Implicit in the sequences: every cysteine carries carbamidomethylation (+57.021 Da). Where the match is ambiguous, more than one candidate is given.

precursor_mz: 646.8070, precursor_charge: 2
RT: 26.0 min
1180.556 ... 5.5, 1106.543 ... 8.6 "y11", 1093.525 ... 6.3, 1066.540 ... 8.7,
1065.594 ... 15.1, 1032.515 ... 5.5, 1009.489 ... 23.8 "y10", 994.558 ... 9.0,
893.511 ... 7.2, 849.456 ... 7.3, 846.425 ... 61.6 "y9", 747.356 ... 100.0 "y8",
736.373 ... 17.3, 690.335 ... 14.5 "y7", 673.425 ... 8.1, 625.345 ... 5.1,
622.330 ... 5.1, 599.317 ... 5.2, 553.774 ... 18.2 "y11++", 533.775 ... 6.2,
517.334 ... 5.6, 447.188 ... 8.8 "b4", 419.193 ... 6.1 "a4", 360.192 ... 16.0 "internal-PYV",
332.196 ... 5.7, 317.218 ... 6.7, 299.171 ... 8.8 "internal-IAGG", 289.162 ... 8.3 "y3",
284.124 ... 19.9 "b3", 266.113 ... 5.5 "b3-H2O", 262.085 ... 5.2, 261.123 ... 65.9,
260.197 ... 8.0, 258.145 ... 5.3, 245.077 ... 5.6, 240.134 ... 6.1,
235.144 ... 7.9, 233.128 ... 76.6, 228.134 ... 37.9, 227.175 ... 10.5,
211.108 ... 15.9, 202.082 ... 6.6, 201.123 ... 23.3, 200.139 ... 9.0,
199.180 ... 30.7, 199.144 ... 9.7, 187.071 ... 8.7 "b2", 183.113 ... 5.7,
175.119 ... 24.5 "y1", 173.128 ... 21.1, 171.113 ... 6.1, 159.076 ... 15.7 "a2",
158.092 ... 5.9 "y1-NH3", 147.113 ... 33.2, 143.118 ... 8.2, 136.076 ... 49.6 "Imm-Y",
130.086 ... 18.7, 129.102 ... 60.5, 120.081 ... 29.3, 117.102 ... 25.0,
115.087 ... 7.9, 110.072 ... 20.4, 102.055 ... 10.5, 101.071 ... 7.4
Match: DAPYVGGCIAGGR [very high]
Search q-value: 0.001
Source protein: Fe-S oxidoreductase (COPRO5265_1239, B5Y9U8)
Location: 321-333
Precursor neutral mass: 1291.599 Da
Termini: one end was not made by the enzyme
Order not shown by the fragments: D1-A2, G7-A10

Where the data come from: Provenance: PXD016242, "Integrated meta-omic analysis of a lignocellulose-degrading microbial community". The proteins underwent trypsin digestion. The mass spectrometer used was Q Exactive, with HCD as the fragmentation method.